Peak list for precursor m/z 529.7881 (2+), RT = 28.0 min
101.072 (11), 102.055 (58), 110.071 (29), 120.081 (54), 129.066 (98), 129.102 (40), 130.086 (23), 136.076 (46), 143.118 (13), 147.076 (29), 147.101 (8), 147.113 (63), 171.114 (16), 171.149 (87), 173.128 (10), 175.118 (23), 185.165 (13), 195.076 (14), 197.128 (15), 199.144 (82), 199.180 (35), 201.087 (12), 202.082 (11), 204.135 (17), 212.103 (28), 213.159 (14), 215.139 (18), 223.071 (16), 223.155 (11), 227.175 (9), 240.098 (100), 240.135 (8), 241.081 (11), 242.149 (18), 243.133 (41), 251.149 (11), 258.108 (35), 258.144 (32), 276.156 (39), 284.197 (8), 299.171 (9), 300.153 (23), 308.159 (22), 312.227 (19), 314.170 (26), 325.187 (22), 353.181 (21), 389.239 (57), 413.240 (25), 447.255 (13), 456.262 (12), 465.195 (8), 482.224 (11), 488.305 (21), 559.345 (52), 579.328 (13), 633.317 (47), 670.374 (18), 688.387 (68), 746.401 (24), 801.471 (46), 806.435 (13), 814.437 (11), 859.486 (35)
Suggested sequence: EQIEAVLEK
Est. probability: 99%
Close rivals: none
Mods: none | Mass error: -3.7 ppm | Matched intensity: 44% | Backbone bonds with an ion: 7 of 8 | Measured neutral mass: 1057.562 Da
Explained peaks:
y1	147.113
y2	276.156
y3	389.239
y4	488.305
y5	559.345
y6	688.387
y7	801.471
b2	258.108
y1-H2O	129.102
y1-NH3	130.086
y2-H2O	258.144
y6-H2O	670.374
y8-H2O^2	456.262
b2-H2O	240.098
b2-NH3	241.081
b3-H2O	353.181
b4-H2O	482.224
a1	102.055
int(AVL)	284.197
int(EAV)	300.153
int(IEA)	314.170
int(IEAV)	413.240
imm(Q)	101.072

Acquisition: The protein sample was treated with trypsin for digestion. The spectra come from Q Exactive HF, and fragmentation was by HCD.